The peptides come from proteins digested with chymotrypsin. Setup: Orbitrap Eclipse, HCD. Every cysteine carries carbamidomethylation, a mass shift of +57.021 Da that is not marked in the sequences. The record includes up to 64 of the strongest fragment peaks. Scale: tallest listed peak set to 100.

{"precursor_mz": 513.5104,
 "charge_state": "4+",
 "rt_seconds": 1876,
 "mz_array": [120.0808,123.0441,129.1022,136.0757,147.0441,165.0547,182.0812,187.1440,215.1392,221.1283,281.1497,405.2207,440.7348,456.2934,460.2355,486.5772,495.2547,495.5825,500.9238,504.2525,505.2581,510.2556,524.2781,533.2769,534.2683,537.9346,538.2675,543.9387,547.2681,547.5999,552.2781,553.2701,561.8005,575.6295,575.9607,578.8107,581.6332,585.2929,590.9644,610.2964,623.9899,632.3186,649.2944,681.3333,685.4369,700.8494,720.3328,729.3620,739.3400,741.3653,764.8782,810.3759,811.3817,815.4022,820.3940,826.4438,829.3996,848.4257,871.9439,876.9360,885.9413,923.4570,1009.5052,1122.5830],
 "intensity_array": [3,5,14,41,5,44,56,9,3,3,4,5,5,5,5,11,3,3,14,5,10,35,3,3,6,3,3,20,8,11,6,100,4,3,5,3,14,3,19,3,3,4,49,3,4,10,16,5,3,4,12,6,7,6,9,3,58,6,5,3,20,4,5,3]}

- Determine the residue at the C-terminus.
  Y = tyrosine.

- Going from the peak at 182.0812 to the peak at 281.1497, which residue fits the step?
  Subtraction gives 99.0685, which matches the residue mass of valine (V) (99.0684).

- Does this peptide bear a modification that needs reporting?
  Yes, it bears deamidation on N5.

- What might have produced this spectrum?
    TFREN[Deamidated]AKAKTDHGAEIVY, 0.99

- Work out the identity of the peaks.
  120.08 immonium F; 136.08 immonium Y; 182.08 y1; 221.13 a2; 281.15 y2; 405.22 b3; 460.24 b8^2; 486.58 b13^3; 510.26 b14^3; 524.28 b9^2; 534.27 b4; 553.27 b15^3; 590.96 b16^3; 623.99 b17^3; 632.32 b11^2; 649.29 b5; 700.85 b12^2; 720.33 b6; 729.36 b13^2; 764.88 b14^2; 820.39 b15-H2O^2; 829.40 b15^2; 848.43 b7; 876.94 b16-H2O^2; 885.94 b16^2

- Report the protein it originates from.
  Microtubule-associated protein tau (MAPT, P10636), residues 694 to 711.

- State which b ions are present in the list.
  b3, b4, b5, b6, b7, b8, b9, b11, b12, b13, b14, b15, b16 and b17.

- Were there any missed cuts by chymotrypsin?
  Missed cleavages: 1; C-terminal to F2.